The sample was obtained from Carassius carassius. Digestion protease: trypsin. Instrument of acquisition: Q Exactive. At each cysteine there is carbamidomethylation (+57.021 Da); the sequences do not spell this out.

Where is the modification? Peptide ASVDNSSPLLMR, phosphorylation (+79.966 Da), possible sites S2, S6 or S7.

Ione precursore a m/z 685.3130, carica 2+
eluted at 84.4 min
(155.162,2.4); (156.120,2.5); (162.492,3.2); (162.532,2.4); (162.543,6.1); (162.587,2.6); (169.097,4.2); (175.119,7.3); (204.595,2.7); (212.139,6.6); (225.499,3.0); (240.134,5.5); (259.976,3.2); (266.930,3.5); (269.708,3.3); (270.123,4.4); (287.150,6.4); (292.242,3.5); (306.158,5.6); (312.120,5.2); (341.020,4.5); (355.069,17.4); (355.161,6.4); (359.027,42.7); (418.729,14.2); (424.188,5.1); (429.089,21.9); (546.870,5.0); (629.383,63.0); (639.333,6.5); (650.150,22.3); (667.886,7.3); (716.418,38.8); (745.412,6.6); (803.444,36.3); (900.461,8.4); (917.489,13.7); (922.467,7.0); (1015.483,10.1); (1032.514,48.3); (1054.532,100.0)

Supporting ion data: y7 at 803.444, y8 at 917.489 and y9 at 1032.514. Fit: S2, not S6. Modification at S2 explains y6 at 716.418, y7 at 803.444 and y9 at 1032.514; modification at S7 does not. S2 is the modified position, so the peptide reads AS[Phospho]VDNSSPLLMR.

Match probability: 99%
Peak labels: y1 at 175.119 | b3-H3PO4 at 240.134 | y2 at 306.158 | b4-H3PO4 at 355.161 | y5 at 629.383 | y6 at 716.418 | y7 at 803.444 | y8-NH3 at 900.461 | y8 at 917.489 | y9-NH3 at 1015.483 | y9 at 1032.514